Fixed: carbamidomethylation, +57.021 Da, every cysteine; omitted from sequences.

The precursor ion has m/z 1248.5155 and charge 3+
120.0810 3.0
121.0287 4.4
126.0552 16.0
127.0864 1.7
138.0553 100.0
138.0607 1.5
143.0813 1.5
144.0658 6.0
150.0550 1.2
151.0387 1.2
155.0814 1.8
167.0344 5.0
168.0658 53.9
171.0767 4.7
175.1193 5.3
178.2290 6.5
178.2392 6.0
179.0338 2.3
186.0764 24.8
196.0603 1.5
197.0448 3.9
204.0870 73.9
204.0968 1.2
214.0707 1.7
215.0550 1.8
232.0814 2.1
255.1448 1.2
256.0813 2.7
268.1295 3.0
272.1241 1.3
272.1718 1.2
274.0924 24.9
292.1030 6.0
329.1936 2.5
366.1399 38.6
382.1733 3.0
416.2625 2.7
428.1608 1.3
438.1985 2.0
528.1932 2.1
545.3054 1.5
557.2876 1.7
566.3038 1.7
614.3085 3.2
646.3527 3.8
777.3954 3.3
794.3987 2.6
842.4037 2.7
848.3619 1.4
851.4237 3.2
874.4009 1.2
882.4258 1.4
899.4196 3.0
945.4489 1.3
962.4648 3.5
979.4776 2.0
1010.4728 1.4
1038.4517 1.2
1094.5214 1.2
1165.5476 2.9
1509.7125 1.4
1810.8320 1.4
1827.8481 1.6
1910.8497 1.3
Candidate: no peptide assigned
Precursor neutral mass: 3742.525 Da

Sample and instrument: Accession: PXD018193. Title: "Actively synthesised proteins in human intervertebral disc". Taxonomy: Homo sapiens. Experimental condition: material: nucleus pulposus; clinical group: adolescent idiopathic scoliosis (young, non-degenerated); treatment: ex vivo explant culture with heavy arginine and lysine in hypoxia (1% oxygen); time: 7 days; medium: arginine- and lysine-free alpha-MEM with 10% dialysed FBS, Arg6 and Lys4. Digested with trypsin. MS/MS on Orbitrap Fusion Lumos, fragmentation by HCD.